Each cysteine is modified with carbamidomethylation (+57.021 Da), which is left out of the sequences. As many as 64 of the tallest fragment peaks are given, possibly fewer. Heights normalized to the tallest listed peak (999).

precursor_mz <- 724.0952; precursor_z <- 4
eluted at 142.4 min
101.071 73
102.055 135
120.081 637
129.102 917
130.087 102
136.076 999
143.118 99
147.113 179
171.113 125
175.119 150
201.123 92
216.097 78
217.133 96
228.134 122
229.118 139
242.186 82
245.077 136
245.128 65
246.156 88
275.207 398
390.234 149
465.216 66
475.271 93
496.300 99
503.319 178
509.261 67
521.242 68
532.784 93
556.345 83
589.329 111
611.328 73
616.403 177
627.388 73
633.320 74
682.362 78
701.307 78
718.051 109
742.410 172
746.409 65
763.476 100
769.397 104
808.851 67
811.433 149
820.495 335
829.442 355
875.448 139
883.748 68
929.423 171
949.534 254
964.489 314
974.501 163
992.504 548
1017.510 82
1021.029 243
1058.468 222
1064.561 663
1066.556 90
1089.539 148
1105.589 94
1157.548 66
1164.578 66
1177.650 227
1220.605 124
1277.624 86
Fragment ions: 175.119: y1 +R, 246.156: y2 +A, 496.300: y4 +HI, 611.328: y5 +D, 682.362: y6 +A, 769.397: y7 +S, 929.423: y8 +C, 1058.468: y9 +E, 1157.548: y10 +V, 701.307: y12 2+ +DE, 808.851: y14 2+ +SQ, 883.748: y23 3+, 245.128: b2 +FP, 465.216: b4 +YG, 1164.578: b10, 1089.539: b9-H2O, 217.133: a2, 101.071: Imm-Q, 102.055: Imm-E, 120.081: Imm-F, 136.076: Imm-Y
Suggested sequence: FPYGRPEFLGLSQDEVECSADHIAR (firm, 99%)
PTMs: only the fixed ones
Formula: C127H189N35O41S
Theoretical neutral mass: 2892.3501 Da
Intensity explained: 31%
Bonds covered: 14 of 24
Source protein: Protein phosphatase 1H (PPM1H, Q9ULR3)
Residues: 39-63
Precursor neutral mass: 2892.352 Da
Order taken from the database: F1-P2, Y3-G4, R5-G10, S12-Q13, D14-E15, H22-I23

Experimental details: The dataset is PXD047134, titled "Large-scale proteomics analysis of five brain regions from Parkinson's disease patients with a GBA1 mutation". The sample comes from Homo sapiens. Digestion was done with trypsin. MS2 spectra: HCD, acquired on Q Exactive HF.